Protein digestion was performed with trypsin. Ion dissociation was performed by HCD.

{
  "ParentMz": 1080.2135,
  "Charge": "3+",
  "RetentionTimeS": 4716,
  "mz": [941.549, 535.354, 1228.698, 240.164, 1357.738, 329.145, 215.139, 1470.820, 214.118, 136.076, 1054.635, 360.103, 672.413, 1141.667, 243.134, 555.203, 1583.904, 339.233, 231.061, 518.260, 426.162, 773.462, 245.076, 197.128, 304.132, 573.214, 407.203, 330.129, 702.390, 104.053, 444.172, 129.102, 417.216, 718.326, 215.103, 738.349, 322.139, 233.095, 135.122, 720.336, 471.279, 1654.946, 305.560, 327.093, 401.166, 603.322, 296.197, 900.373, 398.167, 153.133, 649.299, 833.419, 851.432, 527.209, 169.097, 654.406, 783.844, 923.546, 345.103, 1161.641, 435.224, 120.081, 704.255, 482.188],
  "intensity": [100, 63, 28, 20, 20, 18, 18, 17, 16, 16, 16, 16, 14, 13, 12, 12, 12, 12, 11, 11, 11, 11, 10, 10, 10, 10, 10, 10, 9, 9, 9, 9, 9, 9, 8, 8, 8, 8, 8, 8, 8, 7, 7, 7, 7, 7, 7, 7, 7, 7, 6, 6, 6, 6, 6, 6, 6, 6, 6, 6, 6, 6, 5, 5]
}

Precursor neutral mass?
3237.619 Da; that is (m/z − 1.00728) times 3.

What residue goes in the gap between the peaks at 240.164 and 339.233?
A residue mass of 99.068, that of valine (V), matches the observed gap of 99.069.

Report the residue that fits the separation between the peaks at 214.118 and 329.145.
It works out to 115.027, which fits aspartate (D) (residue mass 115.027).

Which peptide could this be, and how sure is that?
GGVDDEMTLSAYITMALLESSLPATHPVVSK(+6.02)
Chance of being right: 0.99

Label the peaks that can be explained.
153.133 y1, 240.164 y2, 339.233 y3, 535.354 y5, 672.413 y6, 773.462 y7, 941.549 y9, 471.279 y9^2+, 1054.635 y10, 1141.667 y11, 1228.698 y12, 1357.738 y13, 1470.820 y14, 1583.904 y15, 1654.946 y16, 214.118 b3, 329.145 b4, 444.172 b5, 573.214 b6, 704.255 b7, 135.122 y1-H2O, 654.406 y6-H2O, 923.546 y9-H2O, 426.162 b5-H2O, 555.203 b6-H2O, 900.373 b9-H2O, 169.097 internal-PA, 197.128 internal-PV, 215.103 internal-VD, 215.139 internal-TL, 231.061 internal-DD, 233.095 internal-MT, 243.134 internal-LE, 245.076 internal-DE, 296.197 internal-PVV, 304.132 internal-TMA, 322.139 internal-SAY, 330.129 internal-VDD, 360.103 internal-DDE, 407.203 internal-PATH, 417.216 internal-ITMA, 435.224 internal-LSAY, 603.322 internal-PATHPV, 104.053 immonium M, 136.076 immonium Y

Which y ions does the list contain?
y1, y2, y3, y5, y6, y7, y9, y10, y11, y12, y13, y14, y15 and y16.

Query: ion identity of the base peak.
m/z 941.549 = y9; the last 9 residues (PATHPVVSK), charge 1+.

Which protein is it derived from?
Murinoglobulin-1 (Mug1, P28665), residues 1095 to 1125 (not unique: other genes encoding it, 1).